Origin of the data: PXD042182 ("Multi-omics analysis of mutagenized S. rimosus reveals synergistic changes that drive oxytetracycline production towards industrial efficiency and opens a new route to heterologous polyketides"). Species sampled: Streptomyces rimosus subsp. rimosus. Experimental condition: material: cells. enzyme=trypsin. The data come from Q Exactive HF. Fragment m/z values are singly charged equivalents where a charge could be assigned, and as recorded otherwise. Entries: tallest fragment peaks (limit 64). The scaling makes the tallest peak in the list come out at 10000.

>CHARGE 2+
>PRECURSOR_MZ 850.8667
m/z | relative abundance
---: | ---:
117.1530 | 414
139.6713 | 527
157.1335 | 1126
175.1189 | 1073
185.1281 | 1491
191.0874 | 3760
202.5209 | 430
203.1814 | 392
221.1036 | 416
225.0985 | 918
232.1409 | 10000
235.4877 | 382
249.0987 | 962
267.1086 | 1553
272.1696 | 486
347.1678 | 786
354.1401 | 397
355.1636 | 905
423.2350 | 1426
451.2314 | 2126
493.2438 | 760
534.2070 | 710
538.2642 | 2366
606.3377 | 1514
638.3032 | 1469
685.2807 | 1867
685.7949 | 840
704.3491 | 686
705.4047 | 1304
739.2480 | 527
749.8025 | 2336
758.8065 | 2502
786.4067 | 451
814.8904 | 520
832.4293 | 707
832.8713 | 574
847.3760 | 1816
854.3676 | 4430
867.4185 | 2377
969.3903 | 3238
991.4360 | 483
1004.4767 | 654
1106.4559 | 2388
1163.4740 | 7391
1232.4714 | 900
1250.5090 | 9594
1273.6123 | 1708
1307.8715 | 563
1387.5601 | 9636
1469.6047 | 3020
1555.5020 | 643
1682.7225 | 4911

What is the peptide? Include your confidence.
ALEHSGHDSEQYDGR [0.99]

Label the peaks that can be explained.
y1: 175.1189
y2: 232.1409
y3: 347.1678
y7: 854.3676
y8: 969.3903
y9: 1106.4559
y10: 1163.4740
y11: 1250.5090
y12: 1387.5601
y13²⁺: 758.8065
b2: 185.1281
b4: 451.2314
b5: 538.2642
b8: 847.3760
b13: 1469.6047
y12-H2O²⁺: 685.2807
y13-H2O²⁺: 749.8025
a2: 157.1335
a4: 423.2350
internal-HS: 225.0985
internal-EH-H2O: 249.0987
internal-EH: 267.1086
internal-EHS: 354.1401

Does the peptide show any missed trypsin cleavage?
No, none.

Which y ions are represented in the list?
y1, y2, y3, y7, y8, y9, y10, y11, y12 and y13.

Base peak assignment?
Ion y2 is the peak at m/z 232.1409: the last 2 residues (GR), charge 1+.

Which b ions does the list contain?
b2, b4, b5, b8 and b13.